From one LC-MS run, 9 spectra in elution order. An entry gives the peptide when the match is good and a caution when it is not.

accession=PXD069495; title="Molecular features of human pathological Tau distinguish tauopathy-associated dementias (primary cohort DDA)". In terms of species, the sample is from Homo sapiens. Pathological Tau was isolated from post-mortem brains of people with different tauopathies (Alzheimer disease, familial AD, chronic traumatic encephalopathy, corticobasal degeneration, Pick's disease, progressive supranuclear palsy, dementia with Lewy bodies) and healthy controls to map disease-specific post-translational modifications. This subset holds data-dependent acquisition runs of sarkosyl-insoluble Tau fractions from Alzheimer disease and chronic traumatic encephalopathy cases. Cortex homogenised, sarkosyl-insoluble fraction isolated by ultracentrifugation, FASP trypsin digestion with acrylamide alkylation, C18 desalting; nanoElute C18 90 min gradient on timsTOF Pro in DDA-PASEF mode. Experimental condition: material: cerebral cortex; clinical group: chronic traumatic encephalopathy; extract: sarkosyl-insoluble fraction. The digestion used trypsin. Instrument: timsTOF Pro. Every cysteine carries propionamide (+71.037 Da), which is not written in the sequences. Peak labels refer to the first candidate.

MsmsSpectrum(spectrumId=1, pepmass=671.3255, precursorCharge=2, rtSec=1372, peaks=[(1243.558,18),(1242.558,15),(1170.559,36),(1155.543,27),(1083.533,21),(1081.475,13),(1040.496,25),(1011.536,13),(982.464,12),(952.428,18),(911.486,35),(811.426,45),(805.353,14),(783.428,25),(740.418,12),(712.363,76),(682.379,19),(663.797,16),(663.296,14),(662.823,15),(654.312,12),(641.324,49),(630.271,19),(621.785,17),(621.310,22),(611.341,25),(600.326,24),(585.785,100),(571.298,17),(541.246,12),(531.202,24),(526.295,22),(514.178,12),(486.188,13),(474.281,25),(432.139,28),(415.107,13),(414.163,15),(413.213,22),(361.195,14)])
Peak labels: [(413.213, "y3+ +HEK"), (526.295, "y4+ +L"), (641.324, "y5+ +D"), (712.363, "y6+ +A"), (811.426, "y7+ +V"), (1040.496, "y9+ +DN"), (1155.543, "y10+ +S(fo)"), (1242.558, "y11+ +S"), (621.785, "y11++"), (531.202, "b5+"), (630.271, "b6+ +V"), (514.178, "b5-NH3+"), (1243.558, "y11+ isotope")]
Match: VSS(fo)DNVADLHEK
Confidence: 0.75
Next best: VS(fo)SDNVADLHEK (0.15)

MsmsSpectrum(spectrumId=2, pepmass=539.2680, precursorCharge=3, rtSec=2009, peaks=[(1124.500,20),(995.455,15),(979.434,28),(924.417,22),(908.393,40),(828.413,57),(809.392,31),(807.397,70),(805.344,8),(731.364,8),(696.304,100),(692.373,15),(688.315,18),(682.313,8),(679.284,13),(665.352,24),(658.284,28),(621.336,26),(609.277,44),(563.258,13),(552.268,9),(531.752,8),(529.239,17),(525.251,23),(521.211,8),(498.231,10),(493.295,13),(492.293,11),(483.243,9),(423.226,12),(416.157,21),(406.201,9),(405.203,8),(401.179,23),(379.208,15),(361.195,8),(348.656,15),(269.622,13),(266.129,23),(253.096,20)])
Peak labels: [(401.179, "y3+ +ED(-h2o)R"), (269.622, "y4++ +H"), (609.277, "y5+ +A"), (696.304, "y6+ +S"), (348.656, "y6++"), (809.392, "y7+ +I"), (405.203, "y7++"), (924.417, "y8+ +D"), (995.455, "y9+ +A"), (498.231, "y9++"), (1124.500, "y10+ +E"), (266.129, "b2+ +HQ"), (379.208, "b3+ +L"), (492.293, "b4+ +L"), (621.336, "b5+ +E"), (692.373, "b6+ +A"), (807.397, "b7+ +D"), (521.211, "y4-NH3+"), (679.284, "y6-NH3+"), (361.195, "b3-H2O+")]
Match: HQLLEADISAHED(-h2o)R
Confidence: 0.50
Next best: HQLLEADISAHE(-h2o)DR (0.40)

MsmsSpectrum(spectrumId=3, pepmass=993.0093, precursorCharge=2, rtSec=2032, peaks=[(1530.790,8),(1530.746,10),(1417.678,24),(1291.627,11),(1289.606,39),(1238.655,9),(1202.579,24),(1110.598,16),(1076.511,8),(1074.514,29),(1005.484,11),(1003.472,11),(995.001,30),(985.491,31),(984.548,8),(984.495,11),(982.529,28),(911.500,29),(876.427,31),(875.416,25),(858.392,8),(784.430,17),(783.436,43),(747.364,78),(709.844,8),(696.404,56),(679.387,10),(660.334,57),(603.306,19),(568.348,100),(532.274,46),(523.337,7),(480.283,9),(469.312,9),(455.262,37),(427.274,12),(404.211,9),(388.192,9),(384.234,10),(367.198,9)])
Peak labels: [(404.211, "y3+ +QT(fo)K"), (532.274, "y4+ +Q"), (603.306, "y5+ +A"), (660.334, "y6+ +G"), (747.364, "y7+ +S"), (875.416, "y8+ +Q"), (1003.472, "y9+ +Q"), (1074.514, "y10+ +A"), (1202.579, "y11+ +Q"), (1289.606, "y12+ +S"), (1417.678, "y13+ +Q"), (1530.746, "y14+ +L"), (455.262, "b5+"), (568.348, "b6+ +L"), (696.404, "b7+ +Q"), (783.436, "b8+ +S"), (911.500, "b9+ +Q"), (982.529, "b10+ +A"), (1110.598, "b11+ +Q"), (1238.655, "b12+ +Q"), (858.392, "y8-NH3+"), (679.387, "b7-NH3+"), (984.495, "parent-NH3++")]
Match: AAAQLLQSQAQQSGAQQT(fo)K
Confidence: 0.85
Precursor mass error: +3.4 ppm
Matched intensity: 76%

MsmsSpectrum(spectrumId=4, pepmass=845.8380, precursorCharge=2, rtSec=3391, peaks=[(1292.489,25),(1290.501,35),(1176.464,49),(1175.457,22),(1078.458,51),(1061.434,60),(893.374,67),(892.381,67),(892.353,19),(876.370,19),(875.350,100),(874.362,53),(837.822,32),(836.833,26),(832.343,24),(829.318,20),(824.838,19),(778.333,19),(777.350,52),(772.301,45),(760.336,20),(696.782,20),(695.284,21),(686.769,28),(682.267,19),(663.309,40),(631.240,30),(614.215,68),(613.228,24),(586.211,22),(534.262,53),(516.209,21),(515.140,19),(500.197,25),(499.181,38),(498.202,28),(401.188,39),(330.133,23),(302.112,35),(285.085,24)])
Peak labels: [(534.262, "y5+"), (663.309, "y6+ +E"), (777.350, "y7+ +N"), (892.381, "y8+ +D"), (1078.458, "y9+ +W"), (1175.457, "y10+ +D(-h2o)"), (1290.501, "y11+ +D"), (695.284, "y12++ +V"), (302.112, "b2+ +WD"), (401.188, "b3+ +V"), (516.209, "b4+ +D"), (613.228, "b5+ +D(-h2o)"), (760.336, "y7-NH3+"), (874.362, "y8-H2O+"), (875.350, "y8-NH3+"), (1061.434, "y9-NH3+"), (686.769, "y12-NH3++"), (498.202, "b4-H2O+"), (836.833, "parent-H2O++"), (330.133, "internal DVD")]
Match: WDVDD(-h2o)WDNENSSAR
Confidence: 0.85
Precursor mass error: -2.4 ppm
Matched intensity: 57%

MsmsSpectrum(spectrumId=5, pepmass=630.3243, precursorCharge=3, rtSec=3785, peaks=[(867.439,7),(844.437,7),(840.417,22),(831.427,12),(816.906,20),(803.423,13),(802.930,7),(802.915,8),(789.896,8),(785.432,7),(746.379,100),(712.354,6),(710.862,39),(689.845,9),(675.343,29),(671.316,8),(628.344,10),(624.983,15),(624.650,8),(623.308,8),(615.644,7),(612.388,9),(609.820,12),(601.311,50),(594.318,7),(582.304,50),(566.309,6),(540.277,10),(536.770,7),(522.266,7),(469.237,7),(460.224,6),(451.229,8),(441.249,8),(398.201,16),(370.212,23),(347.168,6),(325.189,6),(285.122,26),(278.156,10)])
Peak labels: [(278.156, "y2+ +MK"), (566.309, "y9++"), (609.820, "y10++ +S"), (675.343, "y11++ +M"), (710.862, "y12++ +A"), (746.379, "y13++ +A"), (802.915, "y14++ +I"), (831.427, "y15++ +G"), (582.304, "y16+++ +T(-h2o)"), (285.122, "b4+"), (398.201, "b5+ +I"), (469.237, "b6+ +A"), (540.277, "b7+ +A"), (671.316, "b8+ +M"), (601.311, "y10-NH3++"), (451.229, "b6-H2O+"), (522.266, "b7-H2O+"), (624.650, "parent-NH3+++"), (325.189, "internal T(-h2o)GIA"), (624.983, "parent-NH3+++ isotope"), (803.423, "y14++ isotope")]
Match: SGT(-h2o)GIAAMSVMRPEQIMK
Confidence: 0.25
Next best: S(-h2o)GTGIAAMSVMRPEQIMK (0.15)

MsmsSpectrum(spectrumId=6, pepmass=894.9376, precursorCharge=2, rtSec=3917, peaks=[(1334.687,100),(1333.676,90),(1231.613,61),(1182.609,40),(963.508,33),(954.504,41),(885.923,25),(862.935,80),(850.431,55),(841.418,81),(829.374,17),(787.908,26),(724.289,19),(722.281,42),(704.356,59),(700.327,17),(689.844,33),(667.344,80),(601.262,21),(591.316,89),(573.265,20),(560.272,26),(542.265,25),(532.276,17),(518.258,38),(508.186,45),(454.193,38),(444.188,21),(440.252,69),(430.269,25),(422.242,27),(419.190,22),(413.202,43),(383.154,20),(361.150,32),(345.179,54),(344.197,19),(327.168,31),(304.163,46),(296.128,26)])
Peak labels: [(304.163, "y2+ +ER"), (419.190, "y3+ +D"), (518.258, "y4+ +V"), (704.356, "y6+ +SV"), (841.418, "y7+ +H"), (954.504, "y8+ +I"), (1182.609, "y10+ +DI"), (508.186, "b4+"), (722.281, "b6+ +VD"), (885.923, "parent-H2O++")]
Match: (fo)-AYNMVDIIHSVVDER
Confidence: 0.75

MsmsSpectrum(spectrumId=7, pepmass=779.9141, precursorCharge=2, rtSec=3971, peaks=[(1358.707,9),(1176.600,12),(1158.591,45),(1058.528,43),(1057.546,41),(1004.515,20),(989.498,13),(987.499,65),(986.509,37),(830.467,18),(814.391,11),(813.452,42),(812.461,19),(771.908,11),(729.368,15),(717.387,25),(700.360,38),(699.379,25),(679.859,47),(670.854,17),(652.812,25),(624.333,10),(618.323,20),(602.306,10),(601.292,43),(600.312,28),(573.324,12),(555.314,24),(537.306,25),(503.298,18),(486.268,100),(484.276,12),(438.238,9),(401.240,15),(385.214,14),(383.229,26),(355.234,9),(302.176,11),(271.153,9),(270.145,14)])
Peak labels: [(503.298, "y4+"), (600.312, "y5+ +D(-h2o)"), (699.379, "y6+ +V"), (812.461, "y7+ +L"), (986.509, "y8+ +C"), (1057.546, "y9+ +A"), (1158.591, "y10+ +T"), (1358.707, "y12+ +SL"), (679.859, "y12++"), (401.240, "b4+"), (573.324, "b6+ +TA"), (486.268, "y4-NH3+"), (670.854, "y12-H2O++"), (270.145, "b3-H2O+"), (383.229, "b4-H2O+"), (484.276, "b5-H2O+"), (555.314, "b6-H2O+"), (729.368, "b7-H2O+"), (438.238, "internal LVD(-h2o)Q")]
Match: VTSLTACLVD(-h2o)QSLR
Confidence: 0.75

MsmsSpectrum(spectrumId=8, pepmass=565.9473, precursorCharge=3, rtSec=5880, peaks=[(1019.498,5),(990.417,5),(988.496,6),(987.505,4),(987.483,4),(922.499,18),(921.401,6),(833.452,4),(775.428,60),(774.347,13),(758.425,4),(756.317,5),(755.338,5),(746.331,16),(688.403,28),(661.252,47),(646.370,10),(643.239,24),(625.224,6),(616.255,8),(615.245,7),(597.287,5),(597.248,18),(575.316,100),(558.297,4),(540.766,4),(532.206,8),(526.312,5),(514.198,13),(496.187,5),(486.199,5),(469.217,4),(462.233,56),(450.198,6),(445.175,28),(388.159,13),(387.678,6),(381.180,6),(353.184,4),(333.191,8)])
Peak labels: [(333.191, "y3+ +SAR"), (462.233, "y4+ +E"), (575.316, "y5+ +L"), (688.403, "y6+ +L"), (775.428, "y7+ +S"), (922.499, "y8+ +F"), (388.159, "b3+ +(fo)-LMD"), (445.175, "b4+ +G"), (532.206, "b5+ +S"), (661.252, "b6+ +E"), (774.347, "b7+ +I"), (921.401, "b8+ +F"), (558.297, "y5-NH3+"), (514.198, "b5-H2O+"), (643.239, "b6-H2O+"), (756.317, "b7-H2O+"), (990.417, "b9-H2O+")]
Match: (fo)-LMDGSEIFSLLESAR
Confidence: 0.85
Precursor mass error: +0.9 ppm
Matched intensity: 75%

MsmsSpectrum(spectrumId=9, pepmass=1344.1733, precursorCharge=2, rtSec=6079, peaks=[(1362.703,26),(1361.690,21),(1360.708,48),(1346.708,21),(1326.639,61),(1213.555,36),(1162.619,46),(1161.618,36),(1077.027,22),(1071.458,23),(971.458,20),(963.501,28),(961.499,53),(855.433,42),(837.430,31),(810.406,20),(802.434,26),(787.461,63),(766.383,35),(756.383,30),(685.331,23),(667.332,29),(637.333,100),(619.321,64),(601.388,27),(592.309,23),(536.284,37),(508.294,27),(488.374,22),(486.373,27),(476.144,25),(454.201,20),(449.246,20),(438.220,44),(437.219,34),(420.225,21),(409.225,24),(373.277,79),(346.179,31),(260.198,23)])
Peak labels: [(260.198, "y2+ +IK"), (373.277, "y3+ +I"), (486.373, "y4+ +L"), (601.388, "y5+ +D"), (787.461, "y7+ +GE"), (961.499, "y8+ +C"), (1161.618, "y10+ +SL"), (1360.708, "y12+ +AQ"), (437.219, "b4+"), (536.284, "b5+ +V"), (637.333, "b6+ +T"), (855.433, "b8+ +FA"), (1213.555, "b11+ +DDQ"), (1326.639, "b12+ +I"), (619.321, "b6-H2O+"), (766.383, "b7-H2O+"), (837.430, "b8-H2O+"), (409.225, "a4+"), (508.294, "a5+"), (476.144, "internal CGED"), (1162.619, "y10+ isotope")]
Match: AFAFVTFADDQIAQSLCGEDLIIK as its M+1 isotope
Confidence: 0.80
Next best: AFAFVTFADDQIAQ(deam)SLCGEDLIIK (0.05)